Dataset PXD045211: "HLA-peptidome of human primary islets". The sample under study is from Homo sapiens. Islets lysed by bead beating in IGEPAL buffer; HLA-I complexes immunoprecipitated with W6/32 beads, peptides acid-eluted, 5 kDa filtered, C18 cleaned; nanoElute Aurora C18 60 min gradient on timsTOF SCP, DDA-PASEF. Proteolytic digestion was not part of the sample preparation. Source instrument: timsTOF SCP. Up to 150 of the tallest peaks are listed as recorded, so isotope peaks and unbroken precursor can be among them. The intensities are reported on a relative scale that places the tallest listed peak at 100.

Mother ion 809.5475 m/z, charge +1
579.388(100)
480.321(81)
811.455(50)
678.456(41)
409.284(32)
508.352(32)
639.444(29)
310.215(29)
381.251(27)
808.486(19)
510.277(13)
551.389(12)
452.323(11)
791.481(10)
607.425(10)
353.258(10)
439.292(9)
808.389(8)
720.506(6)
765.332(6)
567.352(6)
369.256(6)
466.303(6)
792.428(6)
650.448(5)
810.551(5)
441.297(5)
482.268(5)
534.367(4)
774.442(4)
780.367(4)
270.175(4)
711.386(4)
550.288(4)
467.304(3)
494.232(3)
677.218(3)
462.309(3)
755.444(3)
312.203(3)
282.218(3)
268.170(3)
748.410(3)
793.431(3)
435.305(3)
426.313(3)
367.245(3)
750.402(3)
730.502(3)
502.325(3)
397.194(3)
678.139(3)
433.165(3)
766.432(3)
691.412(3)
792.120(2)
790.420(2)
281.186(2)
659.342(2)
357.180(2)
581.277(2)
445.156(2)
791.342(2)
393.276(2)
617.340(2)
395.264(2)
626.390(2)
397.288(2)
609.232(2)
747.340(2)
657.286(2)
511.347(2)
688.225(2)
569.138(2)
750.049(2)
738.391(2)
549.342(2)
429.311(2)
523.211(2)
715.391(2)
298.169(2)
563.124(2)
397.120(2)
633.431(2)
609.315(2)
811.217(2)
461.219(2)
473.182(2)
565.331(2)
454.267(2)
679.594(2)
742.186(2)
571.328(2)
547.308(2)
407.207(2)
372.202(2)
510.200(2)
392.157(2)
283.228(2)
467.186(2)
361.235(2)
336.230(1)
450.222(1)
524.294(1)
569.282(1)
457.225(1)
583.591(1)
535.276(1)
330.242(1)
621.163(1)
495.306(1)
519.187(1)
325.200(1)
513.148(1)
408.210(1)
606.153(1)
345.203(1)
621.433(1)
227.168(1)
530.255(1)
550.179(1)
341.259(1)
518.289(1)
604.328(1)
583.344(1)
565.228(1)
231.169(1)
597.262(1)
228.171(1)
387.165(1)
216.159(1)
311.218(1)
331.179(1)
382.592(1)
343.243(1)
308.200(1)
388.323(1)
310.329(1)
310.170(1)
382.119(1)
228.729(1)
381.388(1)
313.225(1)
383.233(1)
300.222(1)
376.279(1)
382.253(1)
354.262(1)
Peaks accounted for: 231.169 y2; 330.242 y3; 429.311 y4; 639.444 y6; 268.170 b3; 381.251 b4; 480.321 b5; 579.388 b6; 678.456 b7; 462.309 b5-H2O; 353.258 a4; 452.323 a5; 551.389 a6; 310.215 int(PIV); 409.284 int(PIVV); 508.352 int(PIVVV); 311.218 int(PIV) 13C; 354.262 a4 13C; 382.253 b4 13C
Assignment: VAPIVVVI (98%)
Elemental formula: C40H72N8O9
Calculated monoisotopic mass: 808.5422 Da
Mass error: -2.5 ppm
Bonds covered: 6 of 7
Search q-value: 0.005
Protein: ATP-binding cassette sub-family C member 5 (ABCC5, O15440)
Location: 405-412
Residues the ladder does not order: V1-A2